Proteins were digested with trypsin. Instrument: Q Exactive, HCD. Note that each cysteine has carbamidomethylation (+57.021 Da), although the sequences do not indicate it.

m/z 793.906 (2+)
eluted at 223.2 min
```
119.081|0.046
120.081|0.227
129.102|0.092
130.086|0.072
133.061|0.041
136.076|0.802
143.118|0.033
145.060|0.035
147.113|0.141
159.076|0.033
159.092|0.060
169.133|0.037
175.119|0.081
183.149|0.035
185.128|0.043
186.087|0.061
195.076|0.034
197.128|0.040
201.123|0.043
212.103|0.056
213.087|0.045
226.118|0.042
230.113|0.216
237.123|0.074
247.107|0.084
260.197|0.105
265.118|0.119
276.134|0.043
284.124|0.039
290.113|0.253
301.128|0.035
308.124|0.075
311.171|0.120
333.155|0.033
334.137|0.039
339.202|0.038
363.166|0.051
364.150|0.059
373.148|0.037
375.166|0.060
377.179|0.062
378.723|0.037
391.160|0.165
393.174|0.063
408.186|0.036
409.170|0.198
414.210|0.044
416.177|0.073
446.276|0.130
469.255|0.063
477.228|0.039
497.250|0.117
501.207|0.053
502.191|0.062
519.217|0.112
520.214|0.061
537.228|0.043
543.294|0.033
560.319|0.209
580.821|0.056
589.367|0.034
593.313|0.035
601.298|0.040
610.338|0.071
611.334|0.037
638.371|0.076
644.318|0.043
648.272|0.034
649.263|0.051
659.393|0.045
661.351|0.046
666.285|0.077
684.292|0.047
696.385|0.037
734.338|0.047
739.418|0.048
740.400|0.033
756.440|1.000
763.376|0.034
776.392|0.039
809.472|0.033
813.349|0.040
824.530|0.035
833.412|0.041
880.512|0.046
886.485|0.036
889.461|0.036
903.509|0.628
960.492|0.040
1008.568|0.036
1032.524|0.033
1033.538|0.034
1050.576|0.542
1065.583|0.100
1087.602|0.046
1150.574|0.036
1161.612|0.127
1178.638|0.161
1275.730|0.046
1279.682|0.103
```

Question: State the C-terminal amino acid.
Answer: K, lysine.

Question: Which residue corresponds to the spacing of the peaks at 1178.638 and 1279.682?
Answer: Taking the difference yields 101.044, in agreement with threonine (T), residue mass 101.048.

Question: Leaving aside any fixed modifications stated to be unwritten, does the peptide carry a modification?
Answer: No modification to report.

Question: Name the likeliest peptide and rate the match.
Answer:
  GSYTQFFPVNWLK (near certain, 99%)

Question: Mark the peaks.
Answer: [(120.081, "F immonium"), (129.102, "y1-H2O"), (130.086, "y1-NH3"), (136.076, "Y immonium"), (145.060, "b2"), (147.113, "y1"), (159.092, "W immonium"), (169.133, "int PV-CO"), (197.128, "int PV"), (212.103, "int TQ-H2O"), (230.113, "int TQ"), (237.123, "int YT-CO"), (247.107, "int YT-H2O"), (260.197, "y2"), (265.118, "int YT"), (276.134, "int QF"), (290.113, "b3-H2O"), (301.128, "int NW"), (308.124, "b3"), (311.171, "int PVN"), (375.166, "int YTQ-H2O"), (377.179, "int TQF"), (378.723, "y6(2+)"), (391.160, "b4-H2O"), (393.174, "int YTQ"), (409.170, "b4"), (414.210, "int NWL"), (446.276, "y3"), (497.250, "int PVNW"), (519.217, "b5-H2O"), (537.228, "b5"), (543.294, "y4-NH3"), (560.319, "y4"), (610.338, "int PVNWL"), (659.393, "y5"), (666.285, "b6-H2O"), (684.292, "b6"), (739.418, "y6-NH3"), (756.440, "y6"), (813.349, "b7-H2O"), (886.485, "y7-NH3"), (903.509, "y7"), (1050.576, "y8"), (1161.612, "y9-NH3"), (1178.638, "y9"), (1279.682, "y10")]

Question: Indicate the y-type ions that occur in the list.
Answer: y1, y2, y3, y4, y5, y6, y7, y8, y9 and y10.

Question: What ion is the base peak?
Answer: Peak m/z 756.440 -> y6: the last 6 residues (PVNWLK), charge 1+.

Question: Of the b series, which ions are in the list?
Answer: b2, b3, b4, b5 and b6.